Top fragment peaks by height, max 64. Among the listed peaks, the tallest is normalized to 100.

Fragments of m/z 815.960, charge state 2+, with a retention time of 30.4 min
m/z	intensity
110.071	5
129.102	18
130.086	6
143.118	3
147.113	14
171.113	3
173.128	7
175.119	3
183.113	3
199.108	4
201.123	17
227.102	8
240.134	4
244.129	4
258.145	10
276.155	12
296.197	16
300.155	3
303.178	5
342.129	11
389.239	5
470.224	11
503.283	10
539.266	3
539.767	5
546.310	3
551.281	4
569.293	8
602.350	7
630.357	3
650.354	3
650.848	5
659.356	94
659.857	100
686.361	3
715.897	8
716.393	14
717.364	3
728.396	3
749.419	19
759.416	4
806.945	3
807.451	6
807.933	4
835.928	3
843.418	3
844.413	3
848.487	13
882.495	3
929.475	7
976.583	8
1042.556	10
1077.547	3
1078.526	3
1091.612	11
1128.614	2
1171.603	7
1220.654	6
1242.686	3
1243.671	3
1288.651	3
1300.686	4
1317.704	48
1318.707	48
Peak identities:
129.102: y1-H2O
130.086: y1-NH3
147.113: y1
173.128: a2
183.113: b2-H2O
199.108: int PE-CO
201.123: b2
227.102: int PE
244.129: int DK
258.145: y2-H2O
276.155: y2
296.197: b3-H2O
342.129: int PED
389.239: y3
470.224: int PEDK
503.283: y4
546.310: y9(2+)
569.293: int PEDKV
602.350: y5
650.354: y11-H2O(2+)
650.848: y11-NH3(2+)
659.356: y11(2+)
659.857: y11(2+) 13C
715.897: y12(2+)
716.393: y12(2+) 13C
749.419: y6
759.416: y13(2+)
806.945: precursor-H2O(2+)
807.451: precursor-NH3(2+)
848.487: y7
882.495: b8
976.583: y8
1091.612: y9
1220.654: y10
1300.686: y11-NH3
1317.704: y11
1318.707: y11 13C
Hits: {"LSIPEDKVFVNIEK": "very high"}
Molecular formula: C75H123N17O23
Theoretical neutral mass: 1629.8978 Da
Explained intensity: 85%
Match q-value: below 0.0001
Species: Akkermansia muciniphila
Neutral mass: 1629.905 Da

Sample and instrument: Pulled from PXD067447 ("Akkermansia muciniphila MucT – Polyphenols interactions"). Taxonomy: Akkermansia muciniphila ATCC BAA-835. Recorded for this sample: strain: MucT (ATCC BAA-835); material: cells; medium: basal medium; treatment: vehicle control; time: 21 h. Proteolysis: trypsin. The mass spectrometer used was Orbitrap Exploris 480, with HCD as the fragmentation method.